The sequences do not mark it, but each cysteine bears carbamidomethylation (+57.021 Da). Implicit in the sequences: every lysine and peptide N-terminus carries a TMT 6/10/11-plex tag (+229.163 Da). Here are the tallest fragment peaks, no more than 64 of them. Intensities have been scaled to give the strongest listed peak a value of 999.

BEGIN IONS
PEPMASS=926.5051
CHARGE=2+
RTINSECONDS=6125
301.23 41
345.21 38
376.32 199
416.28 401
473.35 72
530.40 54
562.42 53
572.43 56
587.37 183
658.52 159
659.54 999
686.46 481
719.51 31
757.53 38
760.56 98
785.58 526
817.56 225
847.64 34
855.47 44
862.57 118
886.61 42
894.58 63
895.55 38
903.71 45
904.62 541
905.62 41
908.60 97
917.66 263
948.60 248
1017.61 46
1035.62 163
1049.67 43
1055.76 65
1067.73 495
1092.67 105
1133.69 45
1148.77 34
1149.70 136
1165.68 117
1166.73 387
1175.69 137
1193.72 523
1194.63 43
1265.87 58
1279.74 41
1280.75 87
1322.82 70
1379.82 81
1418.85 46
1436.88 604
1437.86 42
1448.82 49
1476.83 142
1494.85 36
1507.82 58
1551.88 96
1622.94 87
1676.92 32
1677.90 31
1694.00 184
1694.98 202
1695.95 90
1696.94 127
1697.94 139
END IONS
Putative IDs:
* ADGGGVVYSGTPWK	high
Elemental formula: C79[13C]8H132N18[15N]2O24
Explained intensity: 82%
Cleavages seen: 13 of 13
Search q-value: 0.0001
Species: Homo sapiens
Order not fixed by the main ion series: none
Fragment matches: b1 = 301.23, y1 = 376.32, b2 = 416.28, b3 = 473.35, b4 = 530.40, y2 = 562.42, b5 = 587.37, a6 = 658.52, y3 = 659.54, b6 = 686.46, a7 = 757.53, y4 = 760.56, b7 = 785.58, y5 = 817.56, y6-H2O = 886.61, y6 = 904.62, y6 13C = 905.62, precursor-H2O(2+) = 917.66, b8 = 948.60, b9-H2O = 1017.61, b9 = 1035.62, y7-H2O = 1049.67, y7 = 1067.73, b10 = 1092.67, y8-H2O = 1148.77, y8-NH3 = 1149.70, a11 = 1165.68, y8 = 1166.73, b11-H2O = 1175.69, b11 = 1193.72, b11 13C = 1194.63, y9 = 1265.87, y10 = 1322.82, y11 = 1379.82, y12-H2O = 1418.85, y12 = 1436.88, y12 13C = 1437.86, a13 = 1448.82, b13 = 1476.83, y13 = 1551.88

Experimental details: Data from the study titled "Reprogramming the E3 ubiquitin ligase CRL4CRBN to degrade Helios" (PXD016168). Species: Homo sapiens. Conditions of this sample: run type: fraction series; strain: Jurkat; material: cells; health: T-cell acute lymphoblastic leukemia cell line; time: 4 hours; tmt channels: vehicle (DMSO) x3, ALV1 1 µM, ALV2 1 µM; fraction: 17. The digest was prepared with trypsin. Fragment spectra were generated by CID and measured on Orbitrap Fusion Lumos. MS2 resolution: low (0.5 m/z tolerance).